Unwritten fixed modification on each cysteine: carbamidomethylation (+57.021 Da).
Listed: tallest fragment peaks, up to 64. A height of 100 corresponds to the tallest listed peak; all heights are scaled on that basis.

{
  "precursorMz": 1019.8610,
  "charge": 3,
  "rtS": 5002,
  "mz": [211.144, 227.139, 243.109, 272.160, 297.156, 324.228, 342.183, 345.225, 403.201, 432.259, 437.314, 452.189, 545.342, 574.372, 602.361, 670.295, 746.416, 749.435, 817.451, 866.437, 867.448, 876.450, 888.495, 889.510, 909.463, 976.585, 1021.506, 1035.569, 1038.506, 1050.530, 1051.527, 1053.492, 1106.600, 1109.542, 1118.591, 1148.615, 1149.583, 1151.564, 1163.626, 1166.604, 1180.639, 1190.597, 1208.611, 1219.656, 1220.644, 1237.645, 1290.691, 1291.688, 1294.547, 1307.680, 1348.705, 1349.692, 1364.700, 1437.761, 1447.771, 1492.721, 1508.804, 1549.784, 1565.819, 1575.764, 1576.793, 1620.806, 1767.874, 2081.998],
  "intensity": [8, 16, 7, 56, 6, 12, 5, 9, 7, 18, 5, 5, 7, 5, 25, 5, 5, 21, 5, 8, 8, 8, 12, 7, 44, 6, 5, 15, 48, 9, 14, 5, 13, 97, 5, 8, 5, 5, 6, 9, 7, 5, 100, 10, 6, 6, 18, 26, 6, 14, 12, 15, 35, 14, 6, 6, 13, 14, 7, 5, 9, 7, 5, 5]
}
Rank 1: RVM[Oxidation]PLLIHGDAAFAGQGVVAECFGLSGLR
Estimated probability: 75%
Close rivals: RVMPLLIH[Oxidation]GDAAFAGQGVVAECFGLSGLR (15%); RVMP[Oxidation]LLIHGDAAFAGQGVVAECFGLSGLR (10%)
Precursor neutral mass: 3056.561 Da
Annotated peaks under the best match:
int(PL) 211.144
int(GQG) 243.109
int(PLL) 324.228
y_3 345.225
y_4 432.259
int(PLLI) 437.314
y_5 545.342
int(PLLIH) 574.372
y_6 602.361
y_7 749.435
b_17-NH3^2 867.448
y_8 909.463
b_8 976.585
y_9 1038.506
y_10 1109.542
b_10 1148.615
y_11-H2O 1190.597
y_11 1208.611
b_11 1219.656
b_12 1290.691
b_12+i 1291.688
y_12 1307.680
y_13 1364.700
b_13 1437.761
b_14 1508.804
y_15 1549.784
b_15 1565.819
y_16 1620.806
y_17 1767.874
y_21 2081.998

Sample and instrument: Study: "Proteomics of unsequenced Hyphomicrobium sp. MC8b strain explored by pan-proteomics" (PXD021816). Organism of origin: Hyphomicrobium sp. MC8b. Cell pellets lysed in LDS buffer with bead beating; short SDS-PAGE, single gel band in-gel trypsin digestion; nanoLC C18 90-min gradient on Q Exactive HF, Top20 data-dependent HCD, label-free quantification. Conditions of this sample: strain: MC8b; material: cells; medium: mineral minimal medium; time: exponential phase; genome: PRJEB40967. The protease here was trypsin. The mass spectrometer used for acquisition was Q Exactive HF.